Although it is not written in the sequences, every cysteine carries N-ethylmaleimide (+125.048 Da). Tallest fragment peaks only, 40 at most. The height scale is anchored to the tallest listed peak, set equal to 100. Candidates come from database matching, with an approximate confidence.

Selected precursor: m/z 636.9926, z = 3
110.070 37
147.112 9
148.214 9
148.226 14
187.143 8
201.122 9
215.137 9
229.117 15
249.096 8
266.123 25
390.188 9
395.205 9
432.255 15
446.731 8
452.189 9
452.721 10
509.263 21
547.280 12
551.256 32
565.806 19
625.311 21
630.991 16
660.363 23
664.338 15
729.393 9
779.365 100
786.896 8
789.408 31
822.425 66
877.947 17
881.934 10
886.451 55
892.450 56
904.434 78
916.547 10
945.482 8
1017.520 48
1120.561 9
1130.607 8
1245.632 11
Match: HQADVLDILDEIDREK (secure, 99%)
PTMs: none
Calculated monoisotopic mass: 1907.9589 Da
Intensity explained: 93%
Cleavages seen: 14 of 15
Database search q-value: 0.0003
Measured neutral mass: 1907.956 Da
Interpreted peaks:
110.070 37 immonium H
147.112 9 y1
148.214 9 ?
148.226 14 ?
187.143 8 ?
201.122 9 int LD-CO
215.137 9 ?
229.117 15 int LD
249.096 8 b2-NH3
266.123 25 b2
390.188 9 b7++
395.205 9 y6++
432.255 15 y3
446.731 8 b8++
452.189 9 b4
452.721 10 y7++
509.263 21 y8++
547.280 12 y4
551.256 32 b5
565.806 19 y9++
625.311 21 b11++
630.991 16 precursor-H2O+++
660.363 23 y5
664.338 15 b6
729.393 9 y12++
779.365 100 b7
786.896 8 y13++
789.408 31 y6
822.425 66 y14++
877.947 17 y15-NH3++
881.934 10 b15++
886.451 55 y15++
892.450 56 b8
904.434 78 y7
916.547 10 ?
945.482 8 ?
1017.520 48 y8
1120.561 9 b10
1130.607 8 y9
1245.632 11 y10

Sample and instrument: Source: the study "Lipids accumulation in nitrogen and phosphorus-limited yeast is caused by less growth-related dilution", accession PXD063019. The study's record names Yarrowia lipolytica and Rhodotorula toruloides. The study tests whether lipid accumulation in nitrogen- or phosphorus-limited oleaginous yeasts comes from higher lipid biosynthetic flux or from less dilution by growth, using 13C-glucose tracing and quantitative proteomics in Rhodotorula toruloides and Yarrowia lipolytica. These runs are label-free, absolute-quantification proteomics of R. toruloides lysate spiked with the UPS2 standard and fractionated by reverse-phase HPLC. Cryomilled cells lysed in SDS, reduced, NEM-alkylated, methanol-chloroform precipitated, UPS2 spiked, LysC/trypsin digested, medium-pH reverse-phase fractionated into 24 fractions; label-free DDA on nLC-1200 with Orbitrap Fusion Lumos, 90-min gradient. Conditions of this sample: strain: IFO0880; material: cells; method: label-free data-dependent acquisition, Orbitrap Fusion Lumos. The proteins were cleaved with trypsin. Which fragmentation method? HCD.